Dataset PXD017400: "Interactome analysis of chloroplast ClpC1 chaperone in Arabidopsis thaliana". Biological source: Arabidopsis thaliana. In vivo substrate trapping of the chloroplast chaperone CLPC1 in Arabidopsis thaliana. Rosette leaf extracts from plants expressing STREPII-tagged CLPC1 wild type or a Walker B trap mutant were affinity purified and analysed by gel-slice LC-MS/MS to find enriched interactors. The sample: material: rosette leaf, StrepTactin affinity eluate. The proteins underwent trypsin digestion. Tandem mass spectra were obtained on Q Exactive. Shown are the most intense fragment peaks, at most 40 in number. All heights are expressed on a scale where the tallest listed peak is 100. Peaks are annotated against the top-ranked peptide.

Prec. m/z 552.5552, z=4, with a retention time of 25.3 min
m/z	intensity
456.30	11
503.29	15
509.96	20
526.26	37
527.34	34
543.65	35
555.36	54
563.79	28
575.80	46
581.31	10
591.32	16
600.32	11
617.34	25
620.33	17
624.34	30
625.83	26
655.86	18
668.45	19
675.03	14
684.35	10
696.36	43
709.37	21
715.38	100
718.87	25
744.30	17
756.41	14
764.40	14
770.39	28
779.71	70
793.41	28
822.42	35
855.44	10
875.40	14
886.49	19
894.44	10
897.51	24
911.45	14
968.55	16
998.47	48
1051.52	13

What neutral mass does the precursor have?
The neutral mass is 2206.192 Da, from (m/z − 1.00728) × 4.

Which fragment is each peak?
y4 (503.29) | y5 +N (617.34) | y7 +MY (911.45) | y8 +S (998.47) | y9^2 +K (563.79) | y10^2 +L (620.33) | y11^2 +A (655.86) | y13^2 +ND (770.39) | b4 (456.30) | b5 +V (555.36) | b6 +L (668.45) | b8 +ND (897.51) | b9 +A (968.55) | y5-NH3 (600.32)

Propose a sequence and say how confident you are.
VRISVLNDALKSMYNAEKR
Probability: 99%
Also possible: -

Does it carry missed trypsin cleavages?
3: after R2, K11 and K18.

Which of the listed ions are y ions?
y4, y5, y7, y8, y9, y10, y11 and y13.